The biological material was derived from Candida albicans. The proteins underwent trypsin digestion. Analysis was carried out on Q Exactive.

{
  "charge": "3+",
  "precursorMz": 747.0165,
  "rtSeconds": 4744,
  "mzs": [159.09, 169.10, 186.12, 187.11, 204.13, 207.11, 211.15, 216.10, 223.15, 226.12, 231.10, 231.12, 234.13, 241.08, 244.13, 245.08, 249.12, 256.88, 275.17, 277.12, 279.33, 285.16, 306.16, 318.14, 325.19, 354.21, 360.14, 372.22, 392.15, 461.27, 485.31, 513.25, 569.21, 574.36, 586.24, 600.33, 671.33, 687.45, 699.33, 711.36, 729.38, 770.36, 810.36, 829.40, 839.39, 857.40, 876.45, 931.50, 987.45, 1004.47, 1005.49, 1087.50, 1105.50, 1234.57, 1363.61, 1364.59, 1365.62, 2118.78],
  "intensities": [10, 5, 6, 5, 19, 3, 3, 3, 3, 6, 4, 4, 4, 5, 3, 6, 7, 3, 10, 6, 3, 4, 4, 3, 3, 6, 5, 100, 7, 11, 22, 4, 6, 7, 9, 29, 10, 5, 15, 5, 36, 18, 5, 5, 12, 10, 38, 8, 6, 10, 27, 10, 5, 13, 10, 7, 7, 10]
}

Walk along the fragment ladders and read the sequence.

A precursor at m/z 747.0165 with charge 3+ means a neutral mass of 2238.028 Da.

Series: y; read from: C-terminus; start: water plus a proton (19.018):
y2 204.13: +185.11 = a gap consistent with G + K
y3 275.17: +71.04 = A
y4 372.22: +97.05 = P
y5 485.31: +113.09 = L/I
y6 600.33: +115.02 = D
y7 729.38: +129.05 = E
y8 876.45: +147.07 = F
y9 1005.49: +129.04 = E
Final y -> MH+: 1233.54 = an open gap

b fragments, read from the N-terminus, starting with one proton (1.007):
b? 586.24: +585.23 = an open gap
b? 699.33: +113.09 = L/I
b? 770.36: +71.03 = A
b? 857.40: +87.04 = S
b? 1004.47: +147.07 = F
b? 1105.50: +101.03 = T

Across the two ladders, b 1105.50 to the complement of y 1005.49: 129.05 = E

So far the sequence reads [585.23 Da]LASFTEEFEDLPA[185.11 Da], with masses in place of the unread parts. L is written for L/I.

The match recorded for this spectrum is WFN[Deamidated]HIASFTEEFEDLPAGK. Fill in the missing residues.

WFN[Deamidated]H accounts for the 585.23 gap (calc. 585.234).
GK accounts for the 185.11 gap (calc. 185.116).
The whole peptide comes to 2238.027 Da, against 2238.028 measured.

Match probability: 0.90
Annotation: immonium W (159.09), PA internal (169.10), y2-H2O (186.12), y2-NH3 (187.11), y2 (204.13), LP internal (211.15), PAG internal (226.12), TE internal (231.10), ED internal (245.08), y3 (275.17), EF internal (277.12), a2 (306.16), y4-H2O (354.21), TEE internal (360.14), y4 (372.22), FED internal (392.15), y5 (485.31), FN[Deamidated]HI internal (513.25), b4-NH3 (569.21), b4 (586.24), y6 (600.33), a5 (671.33), b5 (699.33), y7-H2O (711.36), y7 (729.38), b6 (770.36), a7 (829.40), b7-H2O (839.39), b7 (857.40), y8 (876.45), b8-NH3 (987.45), b8 (1004.47), y9 (1005.49), b9-H2O (1087.50), b9 (1105.50), b10 (1234.57), b11 (1363.61), y12-NH3 (1365.62)